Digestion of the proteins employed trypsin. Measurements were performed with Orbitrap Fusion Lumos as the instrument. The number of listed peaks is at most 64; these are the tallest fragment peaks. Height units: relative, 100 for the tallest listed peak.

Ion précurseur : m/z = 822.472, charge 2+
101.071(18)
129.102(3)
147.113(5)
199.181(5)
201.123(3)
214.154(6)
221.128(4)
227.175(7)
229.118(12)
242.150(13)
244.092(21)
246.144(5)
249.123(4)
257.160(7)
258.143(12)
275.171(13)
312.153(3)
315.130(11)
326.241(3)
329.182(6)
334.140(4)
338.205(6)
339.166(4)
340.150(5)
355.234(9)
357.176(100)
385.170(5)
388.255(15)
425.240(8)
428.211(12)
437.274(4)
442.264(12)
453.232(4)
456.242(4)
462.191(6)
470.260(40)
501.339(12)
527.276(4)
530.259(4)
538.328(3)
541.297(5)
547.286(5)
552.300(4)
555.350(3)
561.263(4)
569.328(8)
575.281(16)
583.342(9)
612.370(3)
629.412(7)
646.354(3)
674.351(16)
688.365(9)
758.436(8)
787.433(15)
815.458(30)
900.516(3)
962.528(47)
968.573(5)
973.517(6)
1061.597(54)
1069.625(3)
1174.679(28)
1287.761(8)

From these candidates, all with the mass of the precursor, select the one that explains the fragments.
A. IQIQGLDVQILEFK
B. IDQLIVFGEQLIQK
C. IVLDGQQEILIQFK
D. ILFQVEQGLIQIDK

B = IDQLIVFGEQLIQK.

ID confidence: firm, 99%
Interpreted peaks:
y1	147.113
y2	275.171
y3	388.255
y4	501.339
y6	758.436
y7	815.458
y8	962.528
y9	1061.597
y10	1174.679
y11	1287.761
b2	229.118
b3	357.176
b4	470.260
b5	583.342
y1-H2O	129.102
y2-H2O	257.160
y2-NH3	258.143
y5-NH3	612.370
b3-H2O	339.166
b3-NH3	340.150
b4-NH3	453.232
a2	201.123
a3	329.182
a4	442.264
a5	555.350
int. LI-CO	199.181
int. QL-CO	214.154
int. LI	227.175
int. QL	242.150
int. DQ	244.092
int. GEQ	315.130
int. LIV	326.241
int. FGE	334.140
int. QLI	355.234
int. GEQL	428.211
imm. Q	101.071